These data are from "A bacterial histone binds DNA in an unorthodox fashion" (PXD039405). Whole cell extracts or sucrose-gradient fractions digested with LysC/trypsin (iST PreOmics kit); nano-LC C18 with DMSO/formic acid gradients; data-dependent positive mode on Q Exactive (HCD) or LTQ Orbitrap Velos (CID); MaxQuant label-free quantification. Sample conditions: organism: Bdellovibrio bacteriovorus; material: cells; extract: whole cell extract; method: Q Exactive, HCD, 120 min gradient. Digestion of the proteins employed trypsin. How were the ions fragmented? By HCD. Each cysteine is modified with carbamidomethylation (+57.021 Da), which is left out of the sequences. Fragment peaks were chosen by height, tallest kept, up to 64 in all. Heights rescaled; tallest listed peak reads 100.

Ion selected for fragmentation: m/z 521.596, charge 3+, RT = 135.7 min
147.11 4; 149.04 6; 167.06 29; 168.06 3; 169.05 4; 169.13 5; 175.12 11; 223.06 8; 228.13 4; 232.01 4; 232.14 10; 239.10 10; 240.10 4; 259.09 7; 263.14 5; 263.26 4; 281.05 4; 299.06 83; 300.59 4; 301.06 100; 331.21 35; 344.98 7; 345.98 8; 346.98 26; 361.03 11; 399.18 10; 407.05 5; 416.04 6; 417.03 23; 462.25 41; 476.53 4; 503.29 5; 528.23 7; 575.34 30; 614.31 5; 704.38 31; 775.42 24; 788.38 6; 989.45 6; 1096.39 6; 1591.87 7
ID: ETSVEELAELMVGR (prob. 0.99)
Explained intensity: 33%
Backbone bonds with an ion: 7 of 13
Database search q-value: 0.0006
Protein match: Sugar ABC transporter ATP-binding protein (B9G79_16105, A0A1Z3NBX8)
Protein positions: 226-239
Peak assignments: 175.12 y1, 232.14 y2, 331.21 y3, 399.18 b4-H2O, 462.25 y4, 528.23 b5-H2O, 575.34 y5, 704.38 y6, 775.42 y7, 788.38 b7